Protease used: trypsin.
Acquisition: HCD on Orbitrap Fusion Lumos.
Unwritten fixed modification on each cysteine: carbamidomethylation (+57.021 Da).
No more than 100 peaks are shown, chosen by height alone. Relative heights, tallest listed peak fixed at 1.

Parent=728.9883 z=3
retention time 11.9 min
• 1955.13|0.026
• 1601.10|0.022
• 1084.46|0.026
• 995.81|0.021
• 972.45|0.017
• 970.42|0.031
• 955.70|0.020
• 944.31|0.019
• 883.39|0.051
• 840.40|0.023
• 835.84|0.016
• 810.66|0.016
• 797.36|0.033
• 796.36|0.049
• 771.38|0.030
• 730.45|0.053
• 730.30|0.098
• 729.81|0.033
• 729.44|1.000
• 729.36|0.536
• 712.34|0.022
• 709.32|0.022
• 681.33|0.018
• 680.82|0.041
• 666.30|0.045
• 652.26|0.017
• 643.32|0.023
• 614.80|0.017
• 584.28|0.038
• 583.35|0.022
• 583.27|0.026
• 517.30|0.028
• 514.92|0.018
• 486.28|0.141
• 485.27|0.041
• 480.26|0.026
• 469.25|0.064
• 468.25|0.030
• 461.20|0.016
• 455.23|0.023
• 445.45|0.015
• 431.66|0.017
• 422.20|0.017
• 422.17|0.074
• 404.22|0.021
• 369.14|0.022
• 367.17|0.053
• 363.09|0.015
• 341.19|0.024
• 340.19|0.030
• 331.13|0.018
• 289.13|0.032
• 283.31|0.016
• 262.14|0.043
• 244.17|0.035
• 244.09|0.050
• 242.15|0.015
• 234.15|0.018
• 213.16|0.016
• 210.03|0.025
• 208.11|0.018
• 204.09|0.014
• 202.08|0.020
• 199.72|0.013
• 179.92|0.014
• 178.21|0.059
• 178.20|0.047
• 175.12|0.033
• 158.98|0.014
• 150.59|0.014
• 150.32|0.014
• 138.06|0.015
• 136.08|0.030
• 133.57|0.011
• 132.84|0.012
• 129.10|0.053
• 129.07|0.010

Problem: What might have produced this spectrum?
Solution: TQHLYQSNENSSSSSICKD
Conf.: 99%

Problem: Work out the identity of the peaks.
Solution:
Y immonium: 136.08
y2: 262.14
int SNE: 331.13
b3: 367.17
y3: 422.17
b4: 480.26
b5: 643.32
y6: 709.32
b6: 771.38
y7: 796.36
y7+i: 797.36
b7-18: 840.40
y8: 883.39
y9: 970.42
b8: 972.45
y10: 1084.46

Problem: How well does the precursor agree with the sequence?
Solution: Calculated m/z: 728.9869; error: +1.9 ppm.

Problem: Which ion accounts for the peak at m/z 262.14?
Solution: m/z 262.14 is assigned as y2, that is, the last 2 residues (KD), charge 1+.

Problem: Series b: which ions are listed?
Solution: b3, b4, b5, b6 and b8.

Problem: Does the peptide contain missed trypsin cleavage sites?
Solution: Yes; the enzyme missed 1, after K18.